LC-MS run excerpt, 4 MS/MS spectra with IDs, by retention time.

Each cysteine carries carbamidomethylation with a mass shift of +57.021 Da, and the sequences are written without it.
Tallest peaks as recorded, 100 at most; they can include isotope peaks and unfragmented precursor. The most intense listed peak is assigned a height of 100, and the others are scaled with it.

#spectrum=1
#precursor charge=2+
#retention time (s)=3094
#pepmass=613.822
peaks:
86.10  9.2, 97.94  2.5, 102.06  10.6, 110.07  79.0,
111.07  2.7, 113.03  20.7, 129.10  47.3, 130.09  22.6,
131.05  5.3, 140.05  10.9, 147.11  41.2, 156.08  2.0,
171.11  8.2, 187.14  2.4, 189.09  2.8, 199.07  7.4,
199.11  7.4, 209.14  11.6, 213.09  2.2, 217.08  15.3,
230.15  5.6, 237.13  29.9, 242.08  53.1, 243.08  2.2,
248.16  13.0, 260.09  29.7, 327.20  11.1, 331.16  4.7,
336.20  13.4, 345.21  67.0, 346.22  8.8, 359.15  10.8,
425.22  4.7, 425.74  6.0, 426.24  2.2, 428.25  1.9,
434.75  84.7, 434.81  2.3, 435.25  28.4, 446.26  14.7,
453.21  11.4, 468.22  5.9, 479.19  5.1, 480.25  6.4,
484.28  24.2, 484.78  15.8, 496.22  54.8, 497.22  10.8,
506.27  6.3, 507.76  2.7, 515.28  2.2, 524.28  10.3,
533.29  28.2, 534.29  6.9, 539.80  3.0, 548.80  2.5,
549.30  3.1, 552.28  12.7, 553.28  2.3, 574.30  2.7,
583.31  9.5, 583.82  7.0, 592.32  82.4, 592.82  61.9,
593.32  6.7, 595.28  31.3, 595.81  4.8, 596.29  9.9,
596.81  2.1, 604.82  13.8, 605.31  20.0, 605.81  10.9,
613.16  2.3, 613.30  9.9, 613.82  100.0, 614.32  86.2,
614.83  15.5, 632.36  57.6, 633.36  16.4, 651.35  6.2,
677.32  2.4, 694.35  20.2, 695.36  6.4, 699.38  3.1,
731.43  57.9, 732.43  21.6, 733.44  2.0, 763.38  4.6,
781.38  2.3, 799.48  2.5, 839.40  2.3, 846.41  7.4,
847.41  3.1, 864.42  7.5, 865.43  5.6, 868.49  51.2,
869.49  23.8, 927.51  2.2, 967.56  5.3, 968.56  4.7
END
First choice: (+43.01)-SEVHVVSTPTK 0.90
Modifications: carbamylation on the N-terminus | Formula: C52H87N15O19 | Species: Nematostella vectensis | Precursor neutral mass: 1225.629 Da | Order not shown by the fragments: none
What each peak is: 102.06 [Imm-E] | 110.07 [Imm-H] | 111.07 [Imm-H 13C] | 129.10 [y1-H2O] | 130.09 [y1-NH3] | 131.05 [b1] | 147.11 [y1] | 171.11 [internal-TP-CO] | 189.09 [internal-ST] | 199.11 [internal-TP] | 209.14 [internal-VH-CO] | 230.15 [y2-H2O] | 237.13 [internal-VH] | 242.08 [b2-H2O] | 243.08 [b2-H2O 13C] | 248.16 [y2] | 260.09 [b2] | 327.20 [y3-H2O] | 331.16 [a3] | 336.20 [internal-VHV] | 345.21 [y3] | 346.22 [y3 13C] | 359.15 [b3] | 425.74 [y8-H2O²⁺] | 426.24 [y8-H2O²⁺ 13C] | 428.25 [y4-H2O] | 434.75 [y8²⁺] | 435.25 [y8²⁺ 13C] | 446.26 [y4] | 468.22 [a4] | 484.28 [y9²⁺] | 484.78 [y9²⁺ 13C] | 496.22 [b4] | 497.22 [b4 13C] | 515.28 [y5-H2O] | 533.29 [y5] | 539.80 [y10-H2O²⁺] | 548.80 [y10²⁺] | 549.30 [y10²⁺ 13C] | 595.28 [b5] | 596.29 [b5 13C] | 604.82 [precursor-H2O²⁺] | 605.31 [precursor-NH3²⁺] | 605.81 [precursor-NH3²⁺ 13C] | 613.82 [precursor²⁺] | 614.32 [precursor²⁺ 13C] | 614.83 [precursor²⁺ 13C2] | 632.36 [y6] | 633.36 [y6 13C] | 694.35 [b6] | 695.36 [b6 13C] | 731.43 [y7] | 732.43 [y7 13C] | 733.44 [y7 13C2] | 781.38 [b7] | 864.42 [b8-H2O] | 865.43 [b8-H2O 13C] | 868.49 [y8] | 869.49 [y8 13C] | 967.56 [y9] | 968.56 [y9 13C]

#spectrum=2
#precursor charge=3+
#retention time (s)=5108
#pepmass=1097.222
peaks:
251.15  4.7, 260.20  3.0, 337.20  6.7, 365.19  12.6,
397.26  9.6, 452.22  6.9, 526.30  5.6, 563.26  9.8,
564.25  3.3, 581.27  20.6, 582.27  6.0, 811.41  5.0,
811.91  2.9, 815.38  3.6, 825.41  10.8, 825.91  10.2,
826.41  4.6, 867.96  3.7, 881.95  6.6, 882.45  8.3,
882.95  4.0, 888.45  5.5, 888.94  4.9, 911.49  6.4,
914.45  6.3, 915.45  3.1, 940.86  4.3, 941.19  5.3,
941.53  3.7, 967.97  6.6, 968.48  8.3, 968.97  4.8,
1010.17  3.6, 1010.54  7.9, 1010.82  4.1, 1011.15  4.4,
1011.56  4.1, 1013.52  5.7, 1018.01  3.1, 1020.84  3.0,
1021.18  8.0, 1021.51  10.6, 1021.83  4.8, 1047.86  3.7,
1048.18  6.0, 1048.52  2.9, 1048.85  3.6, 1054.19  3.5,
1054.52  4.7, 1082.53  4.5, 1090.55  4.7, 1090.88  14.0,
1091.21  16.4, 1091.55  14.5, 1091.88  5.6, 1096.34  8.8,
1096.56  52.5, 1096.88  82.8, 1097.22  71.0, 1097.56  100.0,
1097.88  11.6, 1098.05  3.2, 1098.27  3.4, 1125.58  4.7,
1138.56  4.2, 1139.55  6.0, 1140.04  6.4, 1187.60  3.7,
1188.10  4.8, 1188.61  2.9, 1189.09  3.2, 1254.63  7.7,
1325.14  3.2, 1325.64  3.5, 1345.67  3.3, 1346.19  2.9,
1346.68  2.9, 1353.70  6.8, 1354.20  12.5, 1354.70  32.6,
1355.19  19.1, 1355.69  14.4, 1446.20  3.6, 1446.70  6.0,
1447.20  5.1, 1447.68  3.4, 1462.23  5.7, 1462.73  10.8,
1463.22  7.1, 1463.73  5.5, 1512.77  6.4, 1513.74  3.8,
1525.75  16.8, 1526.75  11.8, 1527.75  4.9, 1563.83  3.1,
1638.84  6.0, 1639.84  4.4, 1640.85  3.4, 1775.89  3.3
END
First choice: GAVHSEPHVVTVNGQHLGDVEDVSNAIEHLK with an M+2 precursor 0.99
Modifications: none | Formula: C141H223N43O48 | Species: Nematostella vectensis | Precursor neutral mass: 3288.644 Da (M+2 peak) | Order not shown by the fragments: G1-V3, P7-H8, T11-Q15, G18-D19, S24-A26, L30-K31
What each peak is: 251.15 [internal-HL] | 260.20 [y2] | 337.20 [a4] | 365.19 [b4] | 397.26 [y3] | 452.22 [b5] | 526.30 [y4] | 563.26 [b6-H2O] | 564.25 [b6-H2O 13C] | 581.27 [b6] | 582.27 [b6 13C] | 811.41 [y15-NH3²⁺] | 811.91 [y15-NH3²⁺ 13C] | 815.38 [b8] | 825.41 [b16²⁺] | 825.91 [b16²⁺ 13C] | 826.41 [b16²⁺ 13C2] | 881.95 [b17²⁺] | 882.45 [b17²⁺ 13C] | 882.95 [b17²⁺ 13C2] | 888.45 [y16²⁺] | 911.49 [y8] | 914.45 [b9] | 915.45 [b9 13C] | 967.97 [b19²⁺] | 968.48 [b19²⁺ 13C] | 968.97 [b19²⁺ 13C2] | 1013.52 [b10] | 1020.84 [y28³⁺] | 1021.18 [y28³⁺ 13C] | 1021.51 [y28³⁺ 13C2] | 1090.55 [precursor-H2O³⁺] | 1090.88 [precursor-NH3³⁺] | 1091.21 [precursor-NH3³⁺ 13C] | 1091.55 [precursor-NH3³⁺ 13C2] | 1091.88 [precursor-NH3³⁺ 13C3] | 1125.58 [y10] | 1139.55 [b22²⁺] | 1187.60 [y22²⁺] | 1188.10 [y22²⁺ 13C] | 1188.61 [y22²⁺ 13C2] | 1189.09 [b23²⁺] | 1254.63 [y11] | 1325.14 [b26²⁺] | 1325.64 [b26²⁺ 13C] | 1345.67 [y25-NH3²⁺] | 1353.70 [y12] | 1354.20 [y25²⁺] | 1354.70 [y25²⁺ 13C] | 1355.19 [y25²⁺ 13C2] | 1355.69 [y25²⁺ 13C3] | 1446.20 [b28²⁺] | 1446.70 [b28²⁺ 13C] | 1447.20 [b28²⁺ 13C2] | 1462.23 [y27²⁺] | 1462.73 [y27²⁺ 13C] | 1512.77 [b15] | 1525.75 [y14] | 1526.75 [y14 13C] | 1527.75 [y14 13C2] | 1638.84 [y15] | 1639.84 [y15 13C] | 1640.85 [y15 13C2] | 1775.89 [y16]

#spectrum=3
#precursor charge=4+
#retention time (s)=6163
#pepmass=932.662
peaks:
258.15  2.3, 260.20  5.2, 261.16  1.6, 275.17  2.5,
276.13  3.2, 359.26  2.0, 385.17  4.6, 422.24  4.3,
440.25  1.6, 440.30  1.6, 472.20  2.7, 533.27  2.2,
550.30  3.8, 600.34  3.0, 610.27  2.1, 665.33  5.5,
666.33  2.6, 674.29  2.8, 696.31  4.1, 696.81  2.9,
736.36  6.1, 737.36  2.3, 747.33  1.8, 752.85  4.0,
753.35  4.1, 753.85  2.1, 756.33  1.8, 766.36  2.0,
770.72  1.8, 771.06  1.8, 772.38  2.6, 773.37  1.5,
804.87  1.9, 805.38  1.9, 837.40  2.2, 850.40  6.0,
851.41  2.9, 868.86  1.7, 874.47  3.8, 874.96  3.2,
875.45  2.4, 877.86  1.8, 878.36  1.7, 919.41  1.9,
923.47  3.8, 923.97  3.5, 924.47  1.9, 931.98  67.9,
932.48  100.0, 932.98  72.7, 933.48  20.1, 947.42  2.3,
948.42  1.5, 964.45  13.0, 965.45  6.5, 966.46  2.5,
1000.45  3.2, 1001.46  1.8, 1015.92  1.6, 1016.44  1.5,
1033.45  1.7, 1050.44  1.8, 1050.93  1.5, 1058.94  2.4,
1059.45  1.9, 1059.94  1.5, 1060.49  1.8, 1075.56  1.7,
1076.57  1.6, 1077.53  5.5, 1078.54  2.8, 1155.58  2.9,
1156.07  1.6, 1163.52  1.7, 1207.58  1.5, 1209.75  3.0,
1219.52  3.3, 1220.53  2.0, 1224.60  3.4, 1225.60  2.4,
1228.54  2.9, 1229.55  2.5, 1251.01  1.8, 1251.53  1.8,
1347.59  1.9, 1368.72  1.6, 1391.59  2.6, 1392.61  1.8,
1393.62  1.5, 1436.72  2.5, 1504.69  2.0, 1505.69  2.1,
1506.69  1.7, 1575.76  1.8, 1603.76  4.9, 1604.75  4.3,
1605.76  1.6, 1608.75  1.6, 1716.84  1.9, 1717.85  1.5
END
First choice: LRGLCGDM(+15.99)NGEQYDEFQSPTGEFLNNADQFQK with an M+3 precursor 0.95
Modifications: oxidation on M8 | Formula: C158H234N44O57S2 | Species: Nematostella vectensis | Precursor neutral mass: 3726.619 Da (M+3 peak) | Order not shown by the fragments: L1-L4, G6-D7, G10-E11, Y13-E15, F16-S18, P19-E22, Q31-K32
What each peak is: 258.15 [y2-NH3] | 261.16 [internal-FL] | 275.17 [y2] | 276.13 [internal-FQ] | 385.17 [internal-PTGE] | 422.24 [y3] | 440.30 [b4] | 533.27 [y4-NH3] | 550.30 [y4] | 600.34 [b5] | 610.27 [b11²⁺] | 665.33 [y5] | 666.33 [y5 13C] | 674.29 [b12²⁺] | 736.36 [y6] | 737.36 [y6 13C] | 772.38 [b7] | 804.87 [y14²⁺] | 850.40 [y7] | 851.41 [y7 13C] | 868.86 [b15-H2O²⁺] | 877.86 [b15²⁺] | 878.36 [b15²⁺ 13C] | 919.41 [b8] | 947.42 [y8-NH3] | 948.42 [y8-NH3 13C] | 964.45 [y8] | 965.45 [y8 13C] | 966.46 [y8 13C2] | 1033.45 [b9] | 1050.44 [b18-NH3²⁺] | 1058.94 [b18²⁺] | 1060.49 [y9-NH3] | 1077.53 [y9] | 1078.54 [y9 13C] | 1207.58 [y10-NH3] | 1219.52 [b11] | 1220.53 [b11 13C] | 1224.60 [y10] | 1225.60 [y10 13C] | 1251.01 [b22²⁺] | 1251.53 [b22²⁺ 13C] | 1347.59 [b12] | 1608.75 [y14]

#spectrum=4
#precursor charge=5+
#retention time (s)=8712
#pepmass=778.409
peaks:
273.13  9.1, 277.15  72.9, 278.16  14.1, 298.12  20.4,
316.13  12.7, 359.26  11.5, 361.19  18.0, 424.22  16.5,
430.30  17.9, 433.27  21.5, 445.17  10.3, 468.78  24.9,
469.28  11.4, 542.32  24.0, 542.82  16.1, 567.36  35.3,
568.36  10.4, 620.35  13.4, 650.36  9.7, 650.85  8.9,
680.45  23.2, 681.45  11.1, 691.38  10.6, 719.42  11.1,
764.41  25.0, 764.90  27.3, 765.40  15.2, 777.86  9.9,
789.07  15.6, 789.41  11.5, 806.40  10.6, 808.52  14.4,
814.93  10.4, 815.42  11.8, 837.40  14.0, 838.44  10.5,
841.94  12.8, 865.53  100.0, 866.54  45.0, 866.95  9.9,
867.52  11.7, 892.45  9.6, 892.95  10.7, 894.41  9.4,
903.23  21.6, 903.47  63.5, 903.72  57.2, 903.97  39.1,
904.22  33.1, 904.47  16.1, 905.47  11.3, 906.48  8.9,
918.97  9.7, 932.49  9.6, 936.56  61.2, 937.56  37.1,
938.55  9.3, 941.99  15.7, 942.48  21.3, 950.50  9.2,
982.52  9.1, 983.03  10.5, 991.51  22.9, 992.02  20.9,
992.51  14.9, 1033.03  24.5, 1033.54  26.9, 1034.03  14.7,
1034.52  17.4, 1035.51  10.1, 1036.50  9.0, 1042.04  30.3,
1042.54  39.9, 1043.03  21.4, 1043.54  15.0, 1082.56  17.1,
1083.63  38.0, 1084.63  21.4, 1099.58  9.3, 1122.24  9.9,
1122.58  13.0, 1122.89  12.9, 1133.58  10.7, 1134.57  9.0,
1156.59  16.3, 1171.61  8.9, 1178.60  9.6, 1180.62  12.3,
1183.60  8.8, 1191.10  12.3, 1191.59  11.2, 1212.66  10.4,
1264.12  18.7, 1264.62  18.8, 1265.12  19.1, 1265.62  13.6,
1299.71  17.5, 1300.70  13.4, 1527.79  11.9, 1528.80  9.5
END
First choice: YIFVNWKMVEVLAEEAHVVTPMSEFAGQIHAIVK with an M+2 precursor 0.99
Modifications: none | Formula: C181H277N43O48S2 | Species: Nematostella vectensis | Precursor neutral mass: 3887.009 Da (M+2 peak) | Order not shown by the fragments: Y1-I2, V4-M8, V9-A16, H17-V19, P21-M22, S23-E24, G27-Q28, I32-K34
What each peak is: 277.15 [b2] | 278.16 [b2 13C] | 298.12 [internal-PMS-H2O] | 316.13 [internal-PMS] | 359.26 [y3] | 361.19 [internal-FVN] | 424.22 [b3] | 430.30 [y4] | 433.27 [y8²⁺] | 445.17 [internal-PMSE] | 468.78 [y9²⁺] | 469.28 [y9²⁺ 13C] | 542.32 [y10²⁺] | 542.82 [y10²⁺ 13C] | 567.36 [y5] | 568.36 [y5 13C] | 650.36 [y12²⁺] | 650.85 [y12²⁺ 13C] | 680.45 [y6] | 681.45 [y6 13C] | 764.41 [y14²⁺] | 814.93 [y15²⁺] | 865.53 [y8] | 866.54 [y8 13C] | 936.56 [y9] | 937.56 [y9 13C] | 982.52 [y18²⁺] | 983.03 [y18²⁺ 13C] | 1082.56 [b8] | 1083.63 [y10] | 1084.63 [y10 13C] | 1171.61 [b20-NH3²⁺] | 1299.71 [y12] | 1300.70 [y12 13C] | 1527.79 [y14] | 1528.80 [y14 13C]

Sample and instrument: Derived from Nematostella vectensis. The digesting enzyme was trypsin. Mass spectrometer Q Exactive, fragmentation HCD.